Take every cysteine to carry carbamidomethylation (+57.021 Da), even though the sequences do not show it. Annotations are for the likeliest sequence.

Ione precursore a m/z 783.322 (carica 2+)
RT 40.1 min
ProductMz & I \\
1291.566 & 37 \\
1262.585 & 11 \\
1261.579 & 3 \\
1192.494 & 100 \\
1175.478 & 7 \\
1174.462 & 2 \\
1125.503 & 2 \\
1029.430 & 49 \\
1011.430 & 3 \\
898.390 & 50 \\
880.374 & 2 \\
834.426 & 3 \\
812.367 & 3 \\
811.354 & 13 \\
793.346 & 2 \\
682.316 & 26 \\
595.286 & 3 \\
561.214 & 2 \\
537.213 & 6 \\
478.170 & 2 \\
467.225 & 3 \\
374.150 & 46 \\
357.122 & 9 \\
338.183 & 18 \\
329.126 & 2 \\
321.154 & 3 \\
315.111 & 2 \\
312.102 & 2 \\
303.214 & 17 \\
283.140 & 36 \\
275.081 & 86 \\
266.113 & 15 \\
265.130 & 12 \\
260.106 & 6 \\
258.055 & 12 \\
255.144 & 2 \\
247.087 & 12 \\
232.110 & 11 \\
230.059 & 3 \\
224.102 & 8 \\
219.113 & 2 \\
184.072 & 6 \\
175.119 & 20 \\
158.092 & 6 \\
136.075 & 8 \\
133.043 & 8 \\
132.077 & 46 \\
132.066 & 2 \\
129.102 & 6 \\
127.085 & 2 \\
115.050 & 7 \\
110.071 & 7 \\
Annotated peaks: no assignments
Interpretation: no confident match

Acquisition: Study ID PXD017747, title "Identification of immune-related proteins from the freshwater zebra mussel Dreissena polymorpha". The material is from Dreissena polymorpha. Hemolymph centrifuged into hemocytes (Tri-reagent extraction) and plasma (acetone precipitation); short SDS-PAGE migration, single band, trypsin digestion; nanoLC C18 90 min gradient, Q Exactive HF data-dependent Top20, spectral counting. The peptides result from digestion with trypsin. Data were collected on Q Exactive HF.